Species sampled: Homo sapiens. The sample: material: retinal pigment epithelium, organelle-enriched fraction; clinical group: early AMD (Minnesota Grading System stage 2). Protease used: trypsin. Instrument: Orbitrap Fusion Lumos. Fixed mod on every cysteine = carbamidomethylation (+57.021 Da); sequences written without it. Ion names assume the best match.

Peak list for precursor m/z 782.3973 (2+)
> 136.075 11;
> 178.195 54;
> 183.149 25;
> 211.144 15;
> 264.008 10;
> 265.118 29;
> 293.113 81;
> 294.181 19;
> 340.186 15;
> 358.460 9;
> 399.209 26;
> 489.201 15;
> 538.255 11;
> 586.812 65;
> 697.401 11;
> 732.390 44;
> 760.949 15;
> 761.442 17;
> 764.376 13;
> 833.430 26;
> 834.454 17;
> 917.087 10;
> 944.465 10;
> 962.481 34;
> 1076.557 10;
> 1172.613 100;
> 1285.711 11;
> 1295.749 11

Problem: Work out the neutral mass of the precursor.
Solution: Take the m/z, subtract 1.00728, multiply what remains by 2, and you get 1562.780 Da.

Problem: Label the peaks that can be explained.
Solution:
399.209 y3
732.390 y6
833.430 y7
962.481 y8
1172.613 y10
586.812 y10(2+)
293.113 b2
944.465 y8-18
265.118 a2
183.149 internal PL-28
211.144 internal PL
340.186 internal PLE
136.075 imm(Y)

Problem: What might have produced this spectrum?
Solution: YEVPLETPHVHSR
Match confidence: 99%

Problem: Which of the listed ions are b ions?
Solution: b2.

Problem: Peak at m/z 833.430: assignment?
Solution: m/z 833.430 is assigned as y7, that is, the last 7 residues (TPHVHSR), charge 1+.